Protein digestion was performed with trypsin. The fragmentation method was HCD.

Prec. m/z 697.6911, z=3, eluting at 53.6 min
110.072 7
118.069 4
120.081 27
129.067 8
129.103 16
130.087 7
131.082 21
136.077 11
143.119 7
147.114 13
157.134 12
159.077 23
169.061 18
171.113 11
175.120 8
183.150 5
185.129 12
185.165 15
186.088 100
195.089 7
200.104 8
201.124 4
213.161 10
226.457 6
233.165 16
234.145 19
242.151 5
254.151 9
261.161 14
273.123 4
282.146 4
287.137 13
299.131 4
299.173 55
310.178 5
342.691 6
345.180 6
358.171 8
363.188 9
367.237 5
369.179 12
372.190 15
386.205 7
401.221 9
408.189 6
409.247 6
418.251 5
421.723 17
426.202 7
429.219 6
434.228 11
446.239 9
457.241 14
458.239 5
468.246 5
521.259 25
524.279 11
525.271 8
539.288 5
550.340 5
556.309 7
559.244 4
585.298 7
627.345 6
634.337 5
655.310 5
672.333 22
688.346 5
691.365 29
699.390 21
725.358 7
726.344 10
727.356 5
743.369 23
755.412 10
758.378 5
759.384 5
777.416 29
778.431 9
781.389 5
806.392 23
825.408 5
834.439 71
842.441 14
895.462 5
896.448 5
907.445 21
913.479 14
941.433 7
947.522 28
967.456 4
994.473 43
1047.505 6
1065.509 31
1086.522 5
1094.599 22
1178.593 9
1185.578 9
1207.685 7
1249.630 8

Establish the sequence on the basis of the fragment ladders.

The precursor sits at m/z 697.6911 with charge 3+, so the neutral mass is 2090.051 Da.

y ions: C-terminus first, starting mass water plus a proton (19.018):
y1 147.114: +128.096 = K
y2 234.145: +87.031 = S
y3 363.188: +129.043 = E
y4 434.228: +71.040 = A
y5 521.259: +87.031 = S
y6 634.337: +113.078 = L/I
y7 691.365: +57.028 = G
y8 806.392: +115.027 = D
y9 907.445: +101.053 = T
y10 994.473: +87.028 = S
y11 1065.509: +71.036 = A
y12 1178.593: +113.084 = L/I
y13 1249.630: +71.037 = A
What remains between the final y ion and the whole peptide (MH+)? 841.43 = a stretch that the mass alone does not identify

The b ladder begins at 1.007 (a proton) and is read from the N-terminus:
b2 159.077: +158.070 = possibly A + S, or G + T
b3 287.137: +128.060 = Q
b4 358.171: +71.034 = A
b6 559.244: +201.073 = possibly N + S
b7 672.333: +113.089 = L/I
b8 743.369: +71.036 = A
b9 842.441: +99.072 = V
b10 913.479: +71.038 = A

What the steps support is [158.070]QA[201.073]LAVALASTDGLSAESK; they leave the rest open. L stands for leucine or isoleucine, which have the same mass.

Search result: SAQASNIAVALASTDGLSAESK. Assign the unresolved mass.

Gap 158.070 -> SA (158.069)
Gap 201.073 -> SN (201.075)
The peptide's calculated mass is 2090.049 Da.

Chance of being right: 0.99
Peak annotations:
| m/z | ion |
|---|---|
| 994.473 | y10 |
| 1065.509 | y11 |
| 691.365 | y7 |
| 521.259 | y5 |
| 159.077 | b2 |
| 743.369 | b8 |
| 806.392 | y8 |
| 672.333 | b7 |
| 907.445 | y9 |
| 131.082 | a2 |
| 234.145 | y2 |
| 129.103 | y1-H2O |
| 913.479 | b10 |
| 842.441 | b9 |
| 287.137 | b3 |
| 147.114 | y1 |
| 434.228 | y4 |
| 726.344 | b8-NH3 |
| 363.188 | y3 |
| 1178.593 | y12 |
| 358.171 | b4 |
| 1249.630 | y13 |
| 725.358 | b8-H2O |
| 386.205 | int ASNI |
| 130.087 | y1-NH3 |
| 345.180 | y3-H2O |
| 1047.505 | y11-H2O |
| 825.408 | b9-NH3 |
| 634.337 | y6 |
| 896.448 | b10-NH3 |
| 242.151 | int AVA |
| 895.462 | b10-H2O |
| 655.310 | b7-NH3 |
| 559.244 | b6 |
| 273.123 | int ASN |
Likely interfering peptide: GQLFIGPGVDVYK, charge 2, m/z 696.88; its peaks: b2 186.088, b3 299.173, y2 310.178, y3 409.247, b4 446.239, y7 777.416, y8 834.439, y9 947.522, y10 1094.599